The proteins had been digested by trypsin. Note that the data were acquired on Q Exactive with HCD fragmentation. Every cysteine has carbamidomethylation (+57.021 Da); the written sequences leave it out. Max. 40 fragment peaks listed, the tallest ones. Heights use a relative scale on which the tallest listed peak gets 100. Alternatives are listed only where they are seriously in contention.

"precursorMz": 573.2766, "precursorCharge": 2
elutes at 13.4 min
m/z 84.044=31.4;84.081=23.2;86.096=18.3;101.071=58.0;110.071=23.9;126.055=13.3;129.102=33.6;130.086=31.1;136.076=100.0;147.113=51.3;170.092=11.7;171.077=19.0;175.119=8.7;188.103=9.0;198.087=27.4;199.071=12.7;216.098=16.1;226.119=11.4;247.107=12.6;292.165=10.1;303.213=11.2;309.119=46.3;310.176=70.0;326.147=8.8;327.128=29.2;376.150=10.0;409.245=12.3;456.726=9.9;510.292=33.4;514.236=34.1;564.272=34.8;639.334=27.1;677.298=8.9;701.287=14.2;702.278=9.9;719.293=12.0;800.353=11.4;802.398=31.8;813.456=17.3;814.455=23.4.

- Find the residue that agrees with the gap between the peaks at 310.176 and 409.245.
  Between the peaks lies a gap of 99.069, matching valine (V), for which the residue mass is 99.068.

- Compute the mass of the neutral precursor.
  1144.539 Da [(m/z − 1.00728) × 2].

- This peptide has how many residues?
  9 residues.

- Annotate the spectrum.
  {"y1": 147.113, "y2": 310.176, "y3": 409.245, "y4": 510.292, "y5": 639.334, "y6": 802.398, "b2": 216.098, "y1-H2O": 129.102, "y1-NH3": 130.086, "y2-H2O": 292.165, "y7-H2O++": 456.726, "b2-H2O": 198.087, "b2-NH3": 199.071, "b3-H2O": 326.147, "b3-NH3": 327.128, "b6-H2O": 719.293, "a1": 101.071, "a2": 188.103, "p-H2O++": 564.272, "imm(E-H2O)": 84.044, "imm(K-NH3)": 84.081, "imm(Y)": 136.076}

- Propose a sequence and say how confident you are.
  QSQYETVYK [0.99]